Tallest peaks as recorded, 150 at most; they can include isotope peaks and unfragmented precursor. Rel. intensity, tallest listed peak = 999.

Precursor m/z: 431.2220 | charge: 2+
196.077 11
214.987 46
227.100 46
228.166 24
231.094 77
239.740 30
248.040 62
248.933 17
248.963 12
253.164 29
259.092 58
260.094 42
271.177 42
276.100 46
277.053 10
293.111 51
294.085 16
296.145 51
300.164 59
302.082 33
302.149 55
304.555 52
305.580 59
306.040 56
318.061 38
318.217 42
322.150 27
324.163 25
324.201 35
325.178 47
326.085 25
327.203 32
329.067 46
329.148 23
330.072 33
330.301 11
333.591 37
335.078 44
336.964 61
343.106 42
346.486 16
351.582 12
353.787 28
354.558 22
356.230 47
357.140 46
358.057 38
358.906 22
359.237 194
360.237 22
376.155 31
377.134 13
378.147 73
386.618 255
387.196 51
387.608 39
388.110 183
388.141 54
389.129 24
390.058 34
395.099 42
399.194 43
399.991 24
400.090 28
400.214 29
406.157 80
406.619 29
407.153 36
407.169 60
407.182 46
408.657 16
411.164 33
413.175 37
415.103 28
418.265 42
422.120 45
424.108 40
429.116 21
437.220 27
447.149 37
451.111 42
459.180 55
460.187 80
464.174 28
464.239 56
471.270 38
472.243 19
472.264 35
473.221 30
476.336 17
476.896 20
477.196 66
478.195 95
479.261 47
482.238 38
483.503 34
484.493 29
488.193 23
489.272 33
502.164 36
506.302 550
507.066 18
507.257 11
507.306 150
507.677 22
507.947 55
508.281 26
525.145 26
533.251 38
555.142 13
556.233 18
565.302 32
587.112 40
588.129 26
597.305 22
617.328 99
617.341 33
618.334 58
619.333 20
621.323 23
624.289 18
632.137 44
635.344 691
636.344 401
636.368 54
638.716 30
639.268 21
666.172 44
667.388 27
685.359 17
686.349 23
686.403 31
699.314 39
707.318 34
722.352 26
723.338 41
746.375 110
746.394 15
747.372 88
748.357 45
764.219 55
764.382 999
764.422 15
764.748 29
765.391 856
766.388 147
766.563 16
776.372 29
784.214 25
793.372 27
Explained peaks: [(227.100, "b2"), (271.177, "y2-NH3"), (359.237, "y3"), (360.237, "y3 M+1"), (406.157, "EEF internal"), (477.196, "EEFA internal"), (489.272, "y4-NH3"), (506.302, "y4"), (507.306, "y4 M+1"), (556.233, "b5-H2O"), (617.328, "y5-H2O"), (618.334, "y5-H2O M+1"), (619.333, "y5-H2O M+2"), (635.344, "y5"), (636.344, "y5 M+1"), (746.375, "y6-H2O"), (747.372, "y6-H2O M+1"), (764.382, "y6"), (765.391, "y6 M+1"), (766.388, "y6 M+2")]
Proposed peptide: PEEFALR
Match probability: 95%
Molecular formula: C39H60N10O12; Monoisotopic mass: 860.4392 Da; Error: -11.3 ppm; Matched intensity: 49%; Bond coverage: 4 of 6; Neutral mass: 860.429 Da; Termini: one end was not made by the enzyme; Residues whose order the peaks leave open: A5-R7

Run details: Sample conditions: organism: Macaca fascicularis; material: sperm. The protease here was trypsin. Tandem mass spectra were obtained on timsTOF Pro.